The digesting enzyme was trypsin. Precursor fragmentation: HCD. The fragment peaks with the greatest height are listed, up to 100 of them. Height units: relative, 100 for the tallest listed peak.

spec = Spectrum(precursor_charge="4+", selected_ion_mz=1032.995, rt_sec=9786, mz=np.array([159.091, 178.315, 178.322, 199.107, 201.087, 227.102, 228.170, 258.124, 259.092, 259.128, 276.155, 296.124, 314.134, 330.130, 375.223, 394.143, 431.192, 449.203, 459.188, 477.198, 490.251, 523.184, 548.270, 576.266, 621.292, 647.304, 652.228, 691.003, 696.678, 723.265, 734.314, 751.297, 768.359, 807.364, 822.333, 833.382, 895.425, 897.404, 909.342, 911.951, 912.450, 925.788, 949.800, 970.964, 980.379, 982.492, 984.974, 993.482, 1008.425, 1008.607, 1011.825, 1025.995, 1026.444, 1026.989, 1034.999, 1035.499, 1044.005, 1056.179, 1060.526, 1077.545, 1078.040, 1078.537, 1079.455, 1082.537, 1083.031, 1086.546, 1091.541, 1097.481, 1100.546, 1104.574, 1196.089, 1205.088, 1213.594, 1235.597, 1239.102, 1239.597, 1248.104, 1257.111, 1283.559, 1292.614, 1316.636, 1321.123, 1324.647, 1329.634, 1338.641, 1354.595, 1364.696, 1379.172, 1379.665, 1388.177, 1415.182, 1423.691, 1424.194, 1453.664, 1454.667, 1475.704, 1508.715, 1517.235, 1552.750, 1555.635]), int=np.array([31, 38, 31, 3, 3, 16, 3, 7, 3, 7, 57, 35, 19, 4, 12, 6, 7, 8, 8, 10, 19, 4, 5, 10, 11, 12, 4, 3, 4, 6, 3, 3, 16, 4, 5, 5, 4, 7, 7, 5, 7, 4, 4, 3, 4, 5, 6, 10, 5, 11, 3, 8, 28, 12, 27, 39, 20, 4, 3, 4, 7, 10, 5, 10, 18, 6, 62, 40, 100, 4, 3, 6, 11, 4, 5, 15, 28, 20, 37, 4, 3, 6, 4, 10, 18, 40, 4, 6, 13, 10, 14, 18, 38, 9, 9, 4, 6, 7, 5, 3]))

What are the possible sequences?
QLTHSTSNLSATELTHTYTLPESYVAWAEEFMDVKE, very strong

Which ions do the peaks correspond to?
y2 276.155, y3 375.223, y4 490.251, y5 621.292, y6 768.359, y7 897.404, y7(2+) 449.203, y8 1026.444, y9 1097.481, y10 1283.559, y11 1354.595, y12 1453.664, b9 982.492, b17(2+) 911.951, b18(2+) 993.482, b19(2+) 1044.005, b20(2+) 1100.546, b22(2+) 1213.594, b23(2+) 1257.111, b24(2+) 1338.641, b25(2+) 1388.177, b25(3+) 925.788, b26(2+) 1423.691, y2-NH3 259.128, y8-H2O 1008.425, b18-NH3(2+) 984.974, b19-H2O(2+) 1034.999, b19-NH3(2+) 1035.499, b20-H2O(2+) 1091.541, b22-NH3(2+) 1205.088, b23-H2O(2+) 1248.104, b24-H2O(2+) 1329.634, b25-H2O(2+) 1379.172, b25-NH3(2+) 1379.665, b26-NH3(2+) 1415.182, PE-CO internal 199.107, AE internal 201.087, PE internal 227.102, VK internal 228.170, AW internal 258.124, EE internal 259.092, PES-H2O internal 296.124, PES internal 314.134, AEE internal 330.130, FMD internal 394.143, PESY internal 477.198, EFMD internal 523.184, PESYV internal 576.266, PESYVA internal 647.304, W immonium 159.091, b17(2+) M+1 912.450, b26(2+) M+1 1424.194, y12 M+1 1454.667